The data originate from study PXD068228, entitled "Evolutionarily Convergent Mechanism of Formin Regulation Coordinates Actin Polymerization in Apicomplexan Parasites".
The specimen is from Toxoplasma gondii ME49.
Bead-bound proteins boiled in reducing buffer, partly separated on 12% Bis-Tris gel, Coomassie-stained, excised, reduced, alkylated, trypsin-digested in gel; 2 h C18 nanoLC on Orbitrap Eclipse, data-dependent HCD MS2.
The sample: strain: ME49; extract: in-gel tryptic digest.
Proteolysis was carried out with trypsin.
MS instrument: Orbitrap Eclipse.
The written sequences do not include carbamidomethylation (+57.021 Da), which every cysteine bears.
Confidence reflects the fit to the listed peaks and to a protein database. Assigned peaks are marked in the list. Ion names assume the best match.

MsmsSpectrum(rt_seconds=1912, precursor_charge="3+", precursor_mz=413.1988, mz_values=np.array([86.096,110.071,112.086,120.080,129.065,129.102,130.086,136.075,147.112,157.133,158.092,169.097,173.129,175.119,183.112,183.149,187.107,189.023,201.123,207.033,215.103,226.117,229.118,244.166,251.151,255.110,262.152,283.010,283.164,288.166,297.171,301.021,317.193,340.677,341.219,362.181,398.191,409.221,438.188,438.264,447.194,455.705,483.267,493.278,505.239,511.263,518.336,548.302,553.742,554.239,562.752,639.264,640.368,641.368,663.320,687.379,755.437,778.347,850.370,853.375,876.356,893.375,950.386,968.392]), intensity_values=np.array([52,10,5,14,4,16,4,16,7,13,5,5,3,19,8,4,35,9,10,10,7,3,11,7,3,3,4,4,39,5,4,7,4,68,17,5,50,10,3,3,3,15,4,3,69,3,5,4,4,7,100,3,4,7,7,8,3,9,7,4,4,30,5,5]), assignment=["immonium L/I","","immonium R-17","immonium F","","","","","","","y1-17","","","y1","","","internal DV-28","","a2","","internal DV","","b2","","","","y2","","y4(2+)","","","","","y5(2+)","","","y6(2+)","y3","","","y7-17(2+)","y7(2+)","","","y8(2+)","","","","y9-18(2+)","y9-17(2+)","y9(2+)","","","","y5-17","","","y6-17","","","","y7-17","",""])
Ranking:
1. IDVDDDRFSR	99%
Calculated monoisotopic mass: 1236.5735 Da
Backbone bonds with an ion: 9 of 9
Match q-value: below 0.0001
Protein match: NUC153 domain-containing protein (TGME49_271100, S8F4R1)
Taxon: Toxoplasma gondii
Order not fixed by the main ion series: none